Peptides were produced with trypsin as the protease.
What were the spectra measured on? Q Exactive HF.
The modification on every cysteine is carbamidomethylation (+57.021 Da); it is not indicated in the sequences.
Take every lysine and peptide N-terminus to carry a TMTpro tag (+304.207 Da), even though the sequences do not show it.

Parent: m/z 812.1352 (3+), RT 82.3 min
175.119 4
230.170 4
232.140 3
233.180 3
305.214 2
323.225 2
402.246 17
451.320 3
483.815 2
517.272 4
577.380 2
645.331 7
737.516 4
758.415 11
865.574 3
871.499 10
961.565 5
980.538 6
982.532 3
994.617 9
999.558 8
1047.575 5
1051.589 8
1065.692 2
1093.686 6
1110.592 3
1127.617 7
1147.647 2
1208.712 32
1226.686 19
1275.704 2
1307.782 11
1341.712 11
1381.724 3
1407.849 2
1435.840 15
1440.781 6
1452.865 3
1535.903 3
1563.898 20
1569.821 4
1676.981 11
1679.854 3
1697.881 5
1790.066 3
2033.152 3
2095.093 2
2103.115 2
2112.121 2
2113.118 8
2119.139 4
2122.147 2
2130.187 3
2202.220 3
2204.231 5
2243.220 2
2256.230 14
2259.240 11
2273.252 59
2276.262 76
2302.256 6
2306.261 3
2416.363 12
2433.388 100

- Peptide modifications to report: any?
  Negative.

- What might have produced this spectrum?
  KQEVDVQQLIQDAVGR (99%)

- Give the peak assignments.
  175.119 y_1, 232.140 y_2, 305.214 intact tag, 402.246 y_4, 517.272 y_5, 645.331 y_6, 737.516 b_1, 758.415 y_7, 865.574 b_2, 871.499 y_8, 982.532 y_9-NH3, 994.617 b_3, 999.558 y_9, 1065.692 a_4, 1093.686 b_4, 1110.592 y_10-NH3, 1127.617 y_10, 1208.712 b_5, 1226.686 y_11, 1307.782 b_6, 1341.712 y_12, 1407.849 a_7, 1435.840 b_7, 1440.781 y_13, 1535.903 a_8, 1563.898 b_8, 1569.821 y_14, 1676.981 b_9, 1697.881 y_15, 1790.066 b_10, 2033.152 b_12

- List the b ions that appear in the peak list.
  b1, b2, b3, b4, b5, b6, b7, b8, b9, b10 and b12.

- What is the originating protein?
  Gasdermin E (Gsdme, F1MAG0), residues 120 to 135.